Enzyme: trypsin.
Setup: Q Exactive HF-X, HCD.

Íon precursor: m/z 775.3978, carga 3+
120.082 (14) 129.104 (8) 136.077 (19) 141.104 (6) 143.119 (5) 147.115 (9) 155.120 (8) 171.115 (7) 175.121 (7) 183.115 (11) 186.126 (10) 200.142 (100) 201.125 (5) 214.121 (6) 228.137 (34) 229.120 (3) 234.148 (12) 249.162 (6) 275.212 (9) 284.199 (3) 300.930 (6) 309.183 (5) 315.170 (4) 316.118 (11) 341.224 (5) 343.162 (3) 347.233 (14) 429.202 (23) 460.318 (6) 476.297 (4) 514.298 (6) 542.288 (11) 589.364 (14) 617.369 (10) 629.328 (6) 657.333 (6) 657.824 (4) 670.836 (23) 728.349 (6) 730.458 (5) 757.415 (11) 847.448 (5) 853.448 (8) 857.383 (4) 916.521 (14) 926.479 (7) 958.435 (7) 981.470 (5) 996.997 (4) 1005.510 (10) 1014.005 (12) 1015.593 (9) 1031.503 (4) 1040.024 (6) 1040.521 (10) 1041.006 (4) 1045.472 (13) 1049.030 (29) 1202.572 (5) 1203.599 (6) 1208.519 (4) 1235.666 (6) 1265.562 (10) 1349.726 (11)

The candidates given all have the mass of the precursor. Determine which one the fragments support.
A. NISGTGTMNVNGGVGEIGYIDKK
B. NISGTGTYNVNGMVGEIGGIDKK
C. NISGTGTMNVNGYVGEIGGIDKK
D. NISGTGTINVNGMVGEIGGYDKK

C fits best. Counting the matched b and y ions gives 10 for A, 13 for B, 15 for C and 8 for D.

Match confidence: 0.99
Assignments: 129.104: y1-H2O; 136.077: immonium Y; 143.119: internal IG-CO; 147.115: y1; 171.115: internal IG; 183.115: internal IS-H2O; 186.126: internal NV-CO; 200.142: a2; 201.125: internal IS; 214.121: internal NV; 228.137: b2; 229.120: internal ID; 275.212: y2; 309.183: y6^2+; 315.170: b3; 341.224: internal IGGI; 617.369: y6; 730.458: y7; 847.448: y16^2+; 916.521: y9; 926.479: y18^2+; 958.435: b10-NH3; 996.997: y20-NH3^2+; 1005.510: y20^2+; 1015.593: y10; 1040.024: y21-H2O^2+; 1040.521: y21-NH3^2+; 1049.030: y21^2+; 1235.666: y12; 1349.726: y13